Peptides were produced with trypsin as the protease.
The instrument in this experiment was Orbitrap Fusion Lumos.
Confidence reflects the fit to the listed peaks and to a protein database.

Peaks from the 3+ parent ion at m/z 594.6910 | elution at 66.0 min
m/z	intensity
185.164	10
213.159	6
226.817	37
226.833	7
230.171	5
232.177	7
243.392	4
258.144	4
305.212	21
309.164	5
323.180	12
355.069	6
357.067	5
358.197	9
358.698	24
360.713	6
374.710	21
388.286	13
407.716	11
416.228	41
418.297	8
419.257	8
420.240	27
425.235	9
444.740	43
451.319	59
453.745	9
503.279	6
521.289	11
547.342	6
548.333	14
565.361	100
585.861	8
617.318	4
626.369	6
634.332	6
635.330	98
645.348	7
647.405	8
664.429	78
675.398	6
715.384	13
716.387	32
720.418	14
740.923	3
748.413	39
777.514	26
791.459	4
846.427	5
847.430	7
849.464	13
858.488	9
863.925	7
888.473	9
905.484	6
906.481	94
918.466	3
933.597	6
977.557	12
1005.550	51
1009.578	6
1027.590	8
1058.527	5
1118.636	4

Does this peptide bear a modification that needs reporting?
Yes, this peptide has a TMTpro tag on the N-terminus, deamidation on N1 and a TMTpro tag on K11.

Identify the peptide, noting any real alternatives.
[+304.2071]-N[+0.9840]TNITGVIVNK[+304.2071] - probable, 95%

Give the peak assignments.
451.319: y1+ | 565.361: y2+ | 664.429: y3+ | 777.514: y4+ | 933.597: y6+ | 420.240: b1+ | 521.289: b2+ | 635.330: b3+ | 748.413: b4+ | 849.464: b5+ | 906.481: b6+ | 1005.550: b7+ | 1118.636: b8+ | 548.333: y2-NH3+ | 647.405: y3-NH3+ | 503.279: b2-H2O+ | 617.318: b3-H2O+ | 888.473: b6-H2O+ | 720.418: a4+ | 977.557: a7+ | 185.164: internal VI-CO | 213.159: internal VI | 258.144: internal TGV | 305.212: whole tag

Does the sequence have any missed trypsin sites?
No.